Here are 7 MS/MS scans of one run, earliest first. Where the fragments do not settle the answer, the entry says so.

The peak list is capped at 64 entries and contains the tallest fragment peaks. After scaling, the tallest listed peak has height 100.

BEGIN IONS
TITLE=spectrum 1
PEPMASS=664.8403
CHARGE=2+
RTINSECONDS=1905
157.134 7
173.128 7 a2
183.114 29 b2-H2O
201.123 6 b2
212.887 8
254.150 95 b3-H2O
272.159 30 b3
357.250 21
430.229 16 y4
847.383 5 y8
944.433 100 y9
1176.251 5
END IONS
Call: VTAIPSENSPEGK
Estimated confidence: 90%
PTMs: none
Theoretical neutral mass: 1327.6620 Da
Cleavages seen: 5 of 12

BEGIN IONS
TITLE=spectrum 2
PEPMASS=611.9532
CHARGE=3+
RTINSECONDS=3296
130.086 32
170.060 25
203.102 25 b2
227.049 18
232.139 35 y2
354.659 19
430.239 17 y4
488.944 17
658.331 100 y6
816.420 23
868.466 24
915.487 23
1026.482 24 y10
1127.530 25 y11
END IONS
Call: TTEDIFTGSSHPMPTGR
Estimated confidence: 90%
PTMs: none
Theoretical neutral mass: 1832.8363 Da
Cleavages seen: 6 of 16

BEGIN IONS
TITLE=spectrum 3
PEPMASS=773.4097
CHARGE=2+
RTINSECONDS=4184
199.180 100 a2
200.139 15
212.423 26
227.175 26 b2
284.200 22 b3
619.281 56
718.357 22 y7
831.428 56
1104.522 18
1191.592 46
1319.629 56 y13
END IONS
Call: IIGERTSAAMQAAAR
Estimated confidence: 60%

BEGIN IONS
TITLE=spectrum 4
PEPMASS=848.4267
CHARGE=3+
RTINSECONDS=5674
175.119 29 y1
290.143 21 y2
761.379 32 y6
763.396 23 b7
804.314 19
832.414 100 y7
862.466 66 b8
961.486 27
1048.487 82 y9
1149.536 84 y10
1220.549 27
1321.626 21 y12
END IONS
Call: KTEGIYAVVNFTATSEATQELDR
Estimated confidence: 90%
PTMs: none
Theoretical neutral mass: 2542.2551 Da
Cleavages seen: 9 of 22
From protein: 30S ribosomal protein S6 (rpsF, A0ACD4B662)

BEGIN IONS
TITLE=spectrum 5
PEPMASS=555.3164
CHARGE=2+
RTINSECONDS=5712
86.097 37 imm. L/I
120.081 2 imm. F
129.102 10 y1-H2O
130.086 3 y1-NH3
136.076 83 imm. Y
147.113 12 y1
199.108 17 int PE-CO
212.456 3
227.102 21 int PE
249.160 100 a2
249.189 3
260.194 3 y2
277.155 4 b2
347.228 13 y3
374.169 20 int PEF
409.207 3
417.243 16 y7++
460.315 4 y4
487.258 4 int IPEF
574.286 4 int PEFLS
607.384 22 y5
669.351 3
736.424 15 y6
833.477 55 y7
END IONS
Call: YIPEFLSLK
Estimated confidence: 99%
PTMs: none
Theoretical neutral mass: 1108.6168 Da
Cleavages seen: 7 of 8

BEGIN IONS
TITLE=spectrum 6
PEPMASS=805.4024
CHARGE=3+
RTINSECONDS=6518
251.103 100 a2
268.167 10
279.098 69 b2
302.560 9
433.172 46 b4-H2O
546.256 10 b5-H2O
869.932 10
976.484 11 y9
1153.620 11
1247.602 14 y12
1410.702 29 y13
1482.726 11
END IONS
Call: DYATIINAAAYTAVDKAETAEGR
Estimated confidence: 60%

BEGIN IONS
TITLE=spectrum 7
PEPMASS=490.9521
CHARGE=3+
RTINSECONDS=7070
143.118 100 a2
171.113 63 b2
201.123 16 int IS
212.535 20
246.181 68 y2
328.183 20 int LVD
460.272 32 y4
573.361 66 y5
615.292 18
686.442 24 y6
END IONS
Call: AVISDIDAILVDVK
Estimated confidence: 90%
PTMs: none
Theoretical neutral mass: 1469.8341 Da
Cleavages seen: 5 of 13
From protein: DNA starvation/stationary phase protection protein (NMQ05_09340, A0ACD4B1F5)

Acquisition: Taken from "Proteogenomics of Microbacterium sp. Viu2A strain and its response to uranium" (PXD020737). The sample was obtained from Microbacterium sp. Shotgun proteomics of the bacterium Microbacterium sp. Viu2A exposed to 10 µM uranyl nitrate versus an unexposed control. Cells were sampled 30 min, 4 h and 24 h after exposure, and proteins were identified against a database derived from the strain's complete genome. Proteins separated briefly by SDS-PAGE, excised as polyacrylamide bands, trypsin-digested; peptides analysed by nanoLC-MS/MS on a Q Exactive HF with a 180-min gradient. Sample details: strain: Viu2A. Peptides were generated by digestion with trypsin. Mass spectrometer used: Q Exactive HF.